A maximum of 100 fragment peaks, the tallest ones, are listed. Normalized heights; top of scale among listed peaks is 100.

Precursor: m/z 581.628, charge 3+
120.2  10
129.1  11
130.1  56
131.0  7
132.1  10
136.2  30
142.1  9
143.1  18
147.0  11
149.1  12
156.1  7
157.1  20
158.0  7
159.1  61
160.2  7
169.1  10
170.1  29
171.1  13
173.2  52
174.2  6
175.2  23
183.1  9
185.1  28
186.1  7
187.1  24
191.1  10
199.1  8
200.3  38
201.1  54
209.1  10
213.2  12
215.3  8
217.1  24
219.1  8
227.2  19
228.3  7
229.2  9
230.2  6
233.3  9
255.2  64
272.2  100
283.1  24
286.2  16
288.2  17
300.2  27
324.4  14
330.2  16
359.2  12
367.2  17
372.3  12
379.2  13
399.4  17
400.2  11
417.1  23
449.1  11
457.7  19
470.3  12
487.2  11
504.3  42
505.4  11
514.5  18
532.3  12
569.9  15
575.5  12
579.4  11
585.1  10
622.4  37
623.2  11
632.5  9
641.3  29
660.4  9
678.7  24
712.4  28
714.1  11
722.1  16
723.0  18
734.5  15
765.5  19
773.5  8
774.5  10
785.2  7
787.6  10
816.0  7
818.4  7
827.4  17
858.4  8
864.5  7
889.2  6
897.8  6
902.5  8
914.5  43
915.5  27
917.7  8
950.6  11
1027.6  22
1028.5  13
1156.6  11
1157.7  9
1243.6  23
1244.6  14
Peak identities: y1 at 175.2, y3 at 417.1, y3²⁺ at 209.1, y4 at 504.3, y5 at 641.3, y6 at 712.4, y7 at 827.4, y8 at 914.5, y8²⁺ at 457.7, y9 at 1027.6, y9²⁺ at 514.5, y10 at 1156.6, y11 at 1243.6, y11²⁺ at 622.4, b2 at 300.2, b14²⁺ at 785.2, y1-H2O at 157.1, y2-H2O at 286.2, a2 at 272.2, imm W at 159.1, y4 iso1 at 505.4, y8 iso1 at 915.5, y9 iso1 at 1028.5, y10 iso1 at 1157.7, y11 iso1 at 1244.6
Call: WLSLSELSDAHSLER 0.99
Matched intensity: 37%; Protein: ABC-type quaternary amine transporter (MSMEG_2926, A0QWF7); Order not shown by the fragments: W1-L2, S3-L4, L13-E14

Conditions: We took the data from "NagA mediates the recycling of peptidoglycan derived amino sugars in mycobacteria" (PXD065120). Organism: Mycolicibacterium smegmatis. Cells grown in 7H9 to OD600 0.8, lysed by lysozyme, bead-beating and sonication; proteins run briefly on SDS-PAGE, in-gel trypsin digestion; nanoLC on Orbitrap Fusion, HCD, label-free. Conditions of this sample: material: whole cells; medium: Middlebrook 7H9; time: mid-exponential phase (OD600 0.8); genotype: wild type. Proteins were cut into peptides with trypsin. Mass spectrometer: Orbitrap Fusion. Fragment tolerance: 0.5 m/z.